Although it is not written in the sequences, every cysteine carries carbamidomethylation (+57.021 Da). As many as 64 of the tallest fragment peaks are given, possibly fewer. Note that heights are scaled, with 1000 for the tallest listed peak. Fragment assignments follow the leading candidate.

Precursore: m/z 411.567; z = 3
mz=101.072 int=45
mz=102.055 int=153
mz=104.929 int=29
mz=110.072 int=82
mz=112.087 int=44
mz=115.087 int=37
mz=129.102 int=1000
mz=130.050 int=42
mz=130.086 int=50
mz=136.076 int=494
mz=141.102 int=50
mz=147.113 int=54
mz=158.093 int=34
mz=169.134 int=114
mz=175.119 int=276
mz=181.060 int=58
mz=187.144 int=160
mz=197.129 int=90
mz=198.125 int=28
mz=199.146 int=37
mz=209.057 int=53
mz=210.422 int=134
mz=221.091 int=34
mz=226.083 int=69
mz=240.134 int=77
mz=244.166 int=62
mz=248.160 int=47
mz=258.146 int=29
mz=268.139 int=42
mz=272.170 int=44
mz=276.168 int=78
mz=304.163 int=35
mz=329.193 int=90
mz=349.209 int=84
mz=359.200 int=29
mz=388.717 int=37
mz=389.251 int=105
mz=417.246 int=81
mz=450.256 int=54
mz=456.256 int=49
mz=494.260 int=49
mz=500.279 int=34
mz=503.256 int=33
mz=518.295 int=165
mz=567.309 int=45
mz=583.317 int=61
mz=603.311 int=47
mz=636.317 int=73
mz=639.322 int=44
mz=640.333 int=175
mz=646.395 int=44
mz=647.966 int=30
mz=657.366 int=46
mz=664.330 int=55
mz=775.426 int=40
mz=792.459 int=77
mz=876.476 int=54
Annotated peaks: 102.055 -> E immonium, 112.087 -> R-NH3 immonium, 158.093 -> y1-NH3, 175.119 -> y1, 276.168 -> y2, 389.251 -> y3, 494.260 -> y8-H2O 2+, 500.279 -> y4-H2O, 503.256 -> y8 2+, 518.295 -> y4, 567.309 -> y9 2+, 646.395 -> y5, 775.426 -> y6, 876.476 -> y7
Putative IDs:
1. VKETEKELTR (99%)
Formula: C52H93N15O19; Intensity explained: 22%; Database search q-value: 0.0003; Protein match: Centrosomal protein of 131 kDa (Cep131, Q62036); Species: Mus musculus; Observed mass: 1231.679 Da; Stretches of unproven order: none

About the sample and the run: Sample: Mus musculus. Proteins were subjected to digestion with trypsin. Acquisition details: instrument Q Exactive HF, fragmentation HCD.